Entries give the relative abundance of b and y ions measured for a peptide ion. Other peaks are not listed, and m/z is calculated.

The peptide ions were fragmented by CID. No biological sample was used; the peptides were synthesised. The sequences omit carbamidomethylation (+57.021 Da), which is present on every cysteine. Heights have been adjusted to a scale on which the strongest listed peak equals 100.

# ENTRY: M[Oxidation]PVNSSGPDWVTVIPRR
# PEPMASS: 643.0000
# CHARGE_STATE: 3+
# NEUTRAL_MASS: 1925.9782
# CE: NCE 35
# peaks
1026.621[2] [y8]
901.372[5] [b9]
890.479[13] [y16++]
876.941[2] [b16++]
841.952[43] [y15++]
840.541[1] [y7]
792.418[100] [y14++]
786.345[1] [b8]
741.473[3] [y6]
735.397[34] [y13++]
691.881[30] [y12++]
648.365[9] [y11++]
632.271[15] [b6]
619.854[13] [y10++]
571.327[2] [y9++]
545.239[3] [b5]
541.357[3] [y4]
513.814[17] [y8++]
458.207[3] [b4]
428.273[6] [y3]
420.774[1] [y7++]
371.240[2] [y6++]
344.164[8] [b3]
271.182[1] [y4++]
245.095[5] [b2]

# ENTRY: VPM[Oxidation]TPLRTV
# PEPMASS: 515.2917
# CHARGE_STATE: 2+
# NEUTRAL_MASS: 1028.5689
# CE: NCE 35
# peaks
930.508[2] [y8]
912.497[2] [b8]
833.455[10] [y7]
811.449[3] [b7]
686.420[13] [y6]
585.372[24] [y5]
488.319[3] [y4]
465.758[100] [y8++]
456.752[33] [b8++]
445.212[6] [b4]
417.231[5] [y7++]
406.228[4] [b7++]
375.235[3] [y3]
344.164[2] [b3]
293.190[1] [y5++]
244.663[3] [y4++]
219.134[2] [y2]
197.128[3] [b2]

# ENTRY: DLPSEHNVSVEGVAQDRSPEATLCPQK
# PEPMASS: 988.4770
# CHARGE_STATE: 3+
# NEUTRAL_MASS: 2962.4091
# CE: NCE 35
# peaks
1409.159[14] [b26++]
1368.156[50] [y25++]
1319.630[14] [y24++]
1296.603[50] [b24++]
1286.652[7] [y11]
1276.114[14] [y23++]
1216.588[21] [b23++]
1211.593[100] [y22++]
1207.559[21] [b11]
1160.046[14] [b22++]
1143.063[93] [y21++]
1130.551[29] [y10]
1109.522[7] [b21++]
1086.042[50] [y20++]
1074.004[14] [b20++]
1043.519[7] [y9]
1036.507[100] [y19++]
979.448[50] [b9]
960.956[21] [b18++]
943.457[36] [y17++]
917.440[14] [b17++]
892.416[21] [b8]
878.936[36] [y16++]
850.425[7] [y15++]
817.424[14] [y7]
800.891[14] [y14++]
793.348[14] [b7]
746.387[14] [y6]
701.343[7] [y12++]
679.305[14] [b6]
645.339[14] [y5]
643.830[29] [y11++]
532.255[14] [y4]
372.224[14] [y3]

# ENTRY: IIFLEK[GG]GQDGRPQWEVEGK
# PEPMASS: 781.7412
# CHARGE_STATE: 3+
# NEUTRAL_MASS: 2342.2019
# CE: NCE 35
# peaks
1371.738[2] [b11]
1185.601[6] [y10]
1158.615[12] [b9]
1115.566[9] [y18++]
1099.055[5] [b18++]
1070.545[25] [b17++]
1059.024[100] [y17++]
1043.588[3] [b8]
1006.023[3] [b16++]
985.490[42] [y16++]
972.479[15] [y8]
956.489[6] [b15++]
928.948[42] [y15++]
915.530[2] [b7]
891.968[5] [b14++]
875.426[2] [y7]
864.427[31] [y14++]
858.508[14] [b6]
798.928[2] [b13++]
747.367[5] [y6]
743.358[75] [y13++]
734.899[11] [b12++]
714.847[9] [y12++]
686.373[12] [b11++]
650.818[18] [y11++]
616.370[9] [b5]
608.322[2] [b10++]
593.304[57] [y10++]
564.793[3] [y9++]
561.288[3] [y5]
487.328[6] [b4]
486.743[6] [y8++]
458.269[2] [b7++]
432.245[5] [y4]
374.244[11] [b3]
333.177[2] [y3]
227.175[5] [b2]

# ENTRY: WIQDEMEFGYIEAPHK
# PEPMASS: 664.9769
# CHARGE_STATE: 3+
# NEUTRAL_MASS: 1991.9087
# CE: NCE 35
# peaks
1299.535[2] [b10]
1136.472[3] [b9]
1061.542[3] [y9]
932.382[4] [b7]
923.909[3] [b15++]
914.473[5] [y8]
903.922[11] [y15++]
857.452[3] [y7]
847.380[100] [y14++]
803.339[2] [b6]
783.351[26] [y13++]
725.837[7] [y12++]
694.388[9] [y6]
595.796[9] [y10++]
581.304[9] [y5]
543.256[2] [b4]
531.274[7] [y9++]
457.740[1] [y8++]
452.262[6] [y4]
429.229[2] [y7++]
428.229[4] [b3]
381.224[4] [y3]
347.698[2] [y6++]
300.171[9] [b2]
284.172[1] [y2]

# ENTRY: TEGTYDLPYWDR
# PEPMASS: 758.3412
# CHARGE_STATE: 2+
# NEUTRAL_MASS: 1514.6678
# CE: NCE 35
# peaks
1341.563[1] [b11]
1285.585[19] [y10]
1228.563[3] [y9]
1226.536[2] [b10]
1127.516[21] [y8]
1040.457[2] [b9]
964.452[31] [y7]
877.394[1] [b8]
849.425[25] [y6]
780.341[9] [b7]
736.341[100] [y5]
707.817[2] [y11++]
667.257[9] [b6]
643.296[4] [y10++]
639.289[6] [y4]
614.785[1] [y9++]
564.261[2] [y8++]
552.230[3] [b5]
476.225[6] [y3]
389.167[5] [b4]
290.146[3] [y2]
288.119[2] [b3]
231.098[3] [b2]